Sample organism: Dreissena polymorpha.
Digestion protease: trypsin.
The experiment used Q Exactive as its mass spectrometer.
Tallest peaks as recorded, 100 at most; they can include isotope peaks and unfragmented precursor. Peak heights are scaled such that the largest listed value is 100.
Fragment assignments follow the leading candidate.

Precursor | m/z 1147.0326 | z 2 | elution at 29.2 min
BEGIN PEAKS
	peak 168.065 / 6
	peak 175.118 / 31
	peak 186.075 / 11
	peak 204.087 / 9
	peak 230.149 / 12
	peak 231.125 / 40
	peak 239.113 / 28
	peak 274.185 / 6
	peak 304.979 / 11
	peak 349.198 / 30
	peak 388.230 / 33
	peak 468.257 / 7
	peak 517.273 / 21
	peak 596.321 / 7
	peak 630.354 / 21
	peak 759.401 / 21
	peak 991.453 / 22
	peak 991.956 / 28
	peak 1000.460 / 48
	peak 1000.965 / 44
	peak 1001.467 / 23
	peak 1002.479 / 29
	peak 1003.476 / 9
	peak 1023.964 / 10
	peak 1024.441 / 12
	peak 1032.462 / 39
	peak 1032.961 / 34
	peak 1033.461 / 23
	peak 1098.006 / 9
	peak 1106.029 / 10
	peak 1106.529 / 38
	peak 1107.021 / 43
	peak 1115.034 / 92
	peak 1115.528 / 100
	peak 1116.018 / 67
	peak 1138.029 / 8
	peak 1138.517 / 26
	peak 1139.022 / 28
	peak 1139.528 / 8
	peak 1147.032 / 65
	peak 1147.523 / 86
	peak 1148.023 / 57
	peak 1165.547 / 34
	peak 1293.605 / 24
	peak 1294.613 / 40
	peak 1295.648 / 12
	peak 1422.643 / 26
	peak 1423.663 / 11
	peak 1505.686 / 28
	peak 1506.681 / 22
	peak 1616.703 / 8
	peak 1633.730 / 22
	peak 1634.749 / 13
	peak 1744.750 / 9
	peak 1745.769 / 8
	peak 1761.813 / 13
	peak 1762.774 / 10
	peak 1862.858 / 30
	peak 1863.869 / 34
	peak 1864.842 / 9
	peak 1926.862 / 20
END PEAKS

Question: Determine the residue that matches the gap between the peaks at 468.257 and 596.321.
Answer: Here the gap is 128.064, a match for glutamine (Q) with its residue mass of 128.059.

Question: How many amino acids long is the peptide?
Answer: The peptide has 18 residues.

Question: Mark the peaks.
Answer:
  175.118 y1
  274.185 y2
  388.230 y3
  517.273 y4
  630.354 y5
  759.401 y6
  1002.479 y8
  1165.547 y9
  1293.605 y10
  1422.643 y11
  1926.862 y15
  1032.462 y16++
  230.149 b2
  468.257 b4
  596.321 b5
  1000.460 b8
  1505.686 y12-CH4SO
  1761.813 y14-CH4SO
  1862.858 y15-CH4SO
  1023.964 y16-NH3++
  349.198 b3-H2O
  1115.034 p-CH4SO++
  1138.029 p-H2O++
  1138.517 p-NH3++
  1147.032 p++
  239.113 internal-HT
  1001.467 b8 iso1
  1003.476 y8 iso1
  1032.961 y16++ iso1
  1033.461 y16++ iso2
  1115.528 p-CH4SO++ iso1
  1139.022 p-NH3++ iso1
  1139.528 p-NH3++ iso2
  1506.681 y12-CH4SO iso1
  1863.869 y15-CH4SO iso1

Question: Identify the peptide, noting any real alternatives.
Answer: TKHTQQM[Oxidation]EQYNEELENVR
Match probability: 99%

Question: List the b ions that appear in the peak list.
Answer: b2, b4, b5 and b8.

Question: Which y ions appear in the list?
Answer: y1, y2, y3, y4, y5, y6, y8, y9, y10, y11, y15 and y16.

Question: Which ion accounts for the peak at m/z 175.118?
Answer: m/z: 175.118 | Ion: y1 | Description: the last residue (R), charge 1+

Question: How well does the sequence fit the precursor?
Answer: Theoretical m/z 1147.0293; mass error +2.9 ppm.